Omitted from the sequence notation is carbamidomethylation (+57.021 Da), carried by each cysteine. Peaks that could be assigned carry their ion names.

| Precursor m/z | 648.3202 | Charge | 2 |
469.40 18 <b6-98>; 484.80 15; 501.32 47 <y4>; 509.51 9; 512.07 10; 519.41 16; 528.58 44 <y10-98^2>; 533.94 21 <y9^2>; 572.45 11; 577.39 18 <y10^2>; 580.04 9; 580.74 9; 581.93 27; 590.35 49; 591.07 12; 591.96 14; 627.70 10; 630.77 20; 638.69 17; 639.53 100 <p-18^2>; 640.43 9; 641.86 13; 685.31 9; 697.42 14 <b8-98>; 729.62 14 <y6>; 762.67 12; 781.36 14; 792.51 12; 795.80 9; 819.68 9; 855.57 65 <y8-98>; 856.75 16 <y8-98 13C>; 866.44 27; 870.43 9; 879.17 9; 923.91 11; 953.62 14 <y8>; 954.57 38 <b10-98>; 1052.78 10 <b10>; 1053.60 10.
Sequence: AASLGS[+79.9663]LDTRPK (99%)
Elemental formula: C51H91N16O21P; Error: -1.8 ppm; Bond coverage: 6 of 11; Precursor neutral mass: 1294.626 Da; Order not shown by the fragments: G5-S6, L7-D8, T9-R10, P11-K12

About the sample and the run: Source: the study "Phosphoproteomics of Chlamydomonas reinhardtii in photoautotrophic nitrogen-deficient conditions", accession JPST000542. Experimental condition: organism: Chlamydomonas reinhardtii; material: cells; genotype: tar1-1 mutant; medium: photoautotrophic, nitrogen-deficient, air with 5% CO2. Digestion protease: trypsin. The instrument in this experiment was LTQ Orbitrap. Fragment masses are of low resolution, good to about 0.5 m/z.